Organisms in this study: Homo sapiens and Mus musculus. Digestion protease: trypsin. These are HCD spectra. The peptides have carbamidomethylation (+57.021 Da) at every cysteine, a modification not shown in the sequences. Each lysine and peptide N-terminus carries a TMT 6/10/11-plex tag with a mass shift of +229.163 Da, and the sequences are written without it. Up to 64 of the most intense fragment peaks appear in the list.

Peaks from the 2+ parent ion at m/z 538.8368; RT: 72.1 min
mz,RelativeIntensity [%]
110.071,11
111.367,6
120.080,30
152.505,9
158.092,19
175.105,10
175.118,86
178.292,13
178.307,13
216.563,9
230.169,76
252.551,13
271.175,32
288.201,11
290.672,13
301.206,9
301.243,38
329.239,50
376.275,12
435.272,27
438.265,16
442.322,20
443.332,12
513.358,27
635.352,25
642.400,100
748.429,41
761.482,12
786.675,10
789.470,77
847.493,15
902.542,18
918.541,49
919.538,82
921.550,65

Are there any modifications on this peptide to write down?
The answer is no.

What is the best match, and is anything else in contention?
  VIAEFIR (confident)

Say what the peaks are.
120.08 immonium F; 158.09 y1-17; 175.12 y1; 230.17 whole tag; 271.18 y2-17; 288.20 y2; 301.24 a1; 329.24 b1; 435.27 y3; 442.32 b2; 513.36 b3; 635.35 y5; 642.40 b4; 748.43 y6; 789.47 b5; 902.54 b6

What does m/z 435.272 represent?
You are looking at y3 at m/z 435.272, which corresponds to the last 3 residues (FIR), charge 1+.

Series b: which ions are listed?
b1, b2, b3, b4, b5 and b6.